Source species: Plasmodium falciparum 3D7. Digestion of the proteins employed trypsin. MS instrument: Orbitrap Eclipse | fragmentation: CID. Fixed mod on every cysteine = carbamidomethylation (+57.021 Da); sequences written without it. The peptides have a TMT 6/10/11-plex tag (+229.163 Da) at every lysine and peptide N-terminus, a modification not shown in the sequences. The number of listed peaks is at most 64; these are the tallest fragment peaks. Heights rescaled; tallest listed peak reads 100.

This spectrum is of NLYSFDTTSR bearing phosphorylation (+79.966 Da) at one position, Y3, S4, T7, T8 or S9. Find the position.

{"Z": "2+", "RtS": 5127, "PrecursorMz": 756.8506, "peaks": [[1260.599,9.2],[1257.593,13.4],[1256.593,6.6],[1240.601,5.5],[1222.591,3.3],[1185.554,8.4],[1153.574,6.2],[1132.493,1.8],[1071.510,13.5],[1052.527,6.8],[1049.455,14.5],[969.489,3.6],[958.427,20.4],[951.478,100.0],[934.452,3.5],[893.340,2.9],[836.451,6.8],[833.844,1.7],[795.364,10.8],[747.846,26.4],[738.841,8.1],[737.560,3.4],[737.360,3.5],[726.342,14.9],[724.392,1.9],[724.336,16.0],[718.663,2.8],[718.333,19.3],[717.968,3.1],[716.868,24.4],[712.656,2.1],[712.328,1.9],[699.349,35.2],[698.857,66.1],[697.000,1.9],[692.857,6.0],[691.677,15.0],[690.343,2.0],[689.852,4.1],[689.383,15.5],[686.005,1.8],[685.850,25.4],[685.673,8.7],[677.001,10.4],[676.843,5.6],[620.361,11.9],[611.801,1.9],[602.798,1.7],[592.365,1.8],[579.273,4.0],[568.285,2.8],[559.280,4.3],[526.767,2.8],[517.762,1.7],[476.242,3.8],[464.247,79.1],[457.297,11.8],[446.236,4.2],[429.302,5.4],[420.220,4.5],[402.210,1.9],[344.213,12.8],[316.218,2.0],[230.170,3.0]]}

S4 carries the modification: NLYS[+79.9663]FDTTSR. The modification must be on S4, not on Y3, to fit b3 at 620.361 and y7 at 893.340. The ions y4 at 464.247, y6 at 726.342 and b6 at 1049.455 fit S4 and not T7. Localization to S4 is in line with y4 at 464.247, y6 at 726.342 and b6 at 1049.455; localization to T8 is not.

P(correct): 99%
Assignments: 230.170: whole tag; 316.218: a1; 344.213: b1; 429.302: a2; 446.236: y4-H2O; 457.297: b2; 464.247: y4; 579.273: y5; 592.365: a3; 620.361: b3; 689.383: b4-H3PO4; 726.342: y6; 747.846: p-H2O²⁺; 795.364: y7-H3PO4; 836.451: b5-H3PO4; 893.340: y7; 951.478: b6-H3PO4; 958.427: y8-H3PO4; 1049.455: b6; 1052.527: b7-H3PO4; 1071.510: y9-H3PO4; 1132.493: b7-H2O; 1153.574: b8-H3PO4; 1240.601: b9-H3PO4